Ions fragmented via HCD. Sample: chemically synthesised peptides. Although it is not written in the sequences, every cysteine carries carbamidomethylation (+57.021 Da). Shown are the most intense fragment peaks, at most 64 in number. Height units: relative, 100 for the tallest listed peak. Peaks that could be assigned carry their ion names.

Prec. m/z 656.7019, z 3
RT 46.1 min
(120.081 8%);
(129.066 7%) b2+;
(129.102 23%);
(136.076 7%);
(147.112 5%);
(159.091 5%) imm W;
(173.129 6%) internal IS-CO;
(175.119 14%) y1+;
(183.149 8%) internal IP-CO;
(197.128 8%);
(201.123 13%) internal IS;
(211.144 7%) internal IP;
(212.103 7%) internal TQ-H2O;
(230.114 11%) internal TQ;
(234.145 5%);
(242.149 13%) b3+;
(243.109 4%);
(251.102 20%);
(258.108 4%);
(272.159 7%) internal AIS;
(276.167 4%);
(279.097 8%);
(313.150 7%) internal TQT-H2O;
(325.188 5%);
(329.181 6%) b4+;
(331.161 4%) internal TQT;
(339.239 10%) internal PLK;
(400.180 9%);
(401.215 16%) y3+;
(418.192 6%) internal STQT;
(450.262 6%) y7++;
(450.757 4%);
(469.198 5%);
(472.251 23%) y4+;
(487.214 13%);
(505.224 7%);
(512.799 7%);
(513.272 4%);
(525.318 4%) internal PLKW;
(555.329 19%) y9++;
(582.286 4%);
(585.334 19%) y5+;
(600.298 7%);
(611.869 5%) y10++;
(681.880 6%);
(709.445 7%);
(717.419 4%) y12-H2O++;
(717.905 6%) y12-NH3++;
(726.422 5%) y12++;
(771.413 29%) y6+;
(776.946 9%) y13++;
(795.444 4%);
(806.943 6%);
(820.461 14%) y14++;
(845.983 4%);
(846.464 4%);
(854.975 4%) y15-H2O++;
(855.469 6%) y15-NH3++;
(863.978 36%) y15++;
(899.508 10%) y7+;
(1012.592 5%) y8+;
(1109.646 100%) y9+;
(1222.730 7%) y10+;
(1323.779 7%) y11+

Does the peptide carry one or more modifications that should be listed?
None.

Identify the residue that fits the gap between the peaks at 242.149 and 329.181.
Difference 87.032, in line with serine (S) (residue mass 87.032).

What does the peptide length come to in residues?
A total of 18 residues.

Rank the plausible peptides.
GAISSTQTIPLKWLAPER (very high)